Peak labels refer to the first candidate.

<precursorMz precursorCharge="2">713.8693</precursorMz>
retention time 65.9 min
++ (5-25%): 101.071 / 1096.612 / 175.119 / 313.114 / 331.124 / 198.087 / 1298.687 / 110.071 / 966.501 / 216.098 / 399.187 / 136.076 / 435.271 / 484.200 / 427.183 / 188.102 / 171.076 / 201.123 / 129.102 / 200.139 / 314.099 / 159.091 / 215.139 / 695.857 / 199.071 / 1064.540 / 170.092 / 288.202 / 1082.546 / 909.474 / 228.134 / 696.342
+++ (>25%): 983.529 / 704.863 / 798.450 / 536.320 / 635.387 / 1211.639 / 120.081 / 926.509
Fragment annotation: 175.119 (y1 +R); 288.202 (y2 +L); 435.271 (y3 +F); 536.320 (y4 +T); 635.387 (y5 +V); 798.450 (y6 +Y); 926.509 (y7 +Q); 983.529 (y8 +G); 1096.612 (y9 +L); 1211.639 (y10 +D); 216.098 (b2 +QS); 331.124 (b3 +D); 909.474 (y7-NH3); 966.501 (y8-NH3); 198.087 (b2-H2O); 199.071 (b2-NH3); 313.114 (b3-H2O); 314.099 (b3-NH3); 427.183 (b4-NH3); 484.200 (b5-NH3); 101.071 (a1); 188.102 (a2); 704.863 (precursor-H2O++); 201.123 (internal VT); 120.081 (Imm-F); 136.076 (Imm-Y)
Best hit: QSDLGQYVTFLR
Confidence: 0.99
Alternative assignments: -
PTMs: none; Calculated monoisotopic mass: 1425.7252 Da; Mass error: -0.8 ppm; Matched intensity: 83%

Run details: Sample from Homo sapiens. The sample: strain: HCA2-hTert; material: primary fibroblasts; genotype: ATG7 knockout; treatment: heavy SILAC labeling (13C6 Arg, 13C6 Lys); time: 2 days of labeling; medium: SILAC MEM with 15% dialyzed FBS; setting: confluent quiescent culture. Frag. method: HCD.